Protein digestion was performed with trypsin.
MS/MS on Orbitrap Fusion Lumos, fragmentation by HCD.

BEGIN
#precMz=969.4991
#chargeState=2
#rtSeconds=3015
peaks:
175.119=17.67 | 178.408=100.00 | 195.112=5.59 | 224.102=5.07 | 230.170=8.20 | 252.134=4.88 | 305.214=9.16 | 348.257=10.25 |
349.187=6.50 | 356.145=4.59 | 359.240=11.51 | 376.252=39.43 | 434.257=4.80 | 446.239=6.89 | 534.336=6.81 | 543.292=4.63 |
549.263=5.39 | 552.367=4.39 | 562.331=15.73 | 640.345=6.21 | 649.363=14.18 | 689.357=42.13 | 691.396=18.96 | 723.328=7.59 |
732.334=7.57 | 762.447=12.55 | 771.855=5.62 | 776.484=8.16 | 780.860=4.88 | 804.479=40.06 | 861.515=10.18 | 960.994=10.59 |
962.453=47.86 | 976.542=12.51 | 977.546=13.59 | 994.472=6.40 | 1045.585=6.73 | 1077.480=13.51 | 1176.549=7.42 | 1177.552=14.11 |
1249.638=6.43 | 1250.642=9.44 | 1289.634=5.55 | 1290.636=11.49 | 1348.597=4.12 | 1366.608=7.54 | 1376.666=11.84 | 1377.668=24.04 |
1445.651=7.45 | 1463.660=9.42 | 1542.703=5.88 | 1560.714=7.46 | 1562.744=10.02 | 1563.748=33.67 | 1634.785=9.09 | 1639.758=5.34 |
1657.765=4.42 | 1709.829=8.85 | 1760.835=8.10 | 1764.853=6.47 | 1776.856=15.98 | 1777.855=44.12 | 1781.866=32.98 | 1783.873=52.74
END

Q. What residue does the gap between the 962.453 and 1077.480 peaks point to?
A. The spacing of 115.027 matches aspartate (D), whose residue mass is 115.027.

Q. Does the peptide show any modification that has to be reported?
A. Yes, record a TMTpro tag on the N-terminus.

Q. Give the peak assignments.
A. 175.119 = y(1) | 305.214 = tag ion | 348.257 = a(1) | 359.240 = y(3) | 376.252 = b(1) | 534.336 = a(2) | 562.331 = b(2) | 649.363 = b(3) | 689.357 = y(6) | 762.447 = b(4) | 861.515 = b(5) | 962.453 = y(9) | 976.542 = b(6) | 977.546 = b(6) isotope | 1077.480 = y(10) | 1176.549 = y(11) | 1249.638 = b(9) | 1250.642 = b(9) isotope | 1289.634 = y(12) | 1376.666 = y(13) | 1562.744 = y(14)

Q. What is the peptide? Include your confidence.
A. (+304.21)-AWSLVDSADNSEAIR
ID confidence: confident

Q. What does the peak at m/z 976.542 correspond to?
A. Ion b(6) is the peak at m/z 976.542: the first 6 residues (AWSLVD), charge 1+.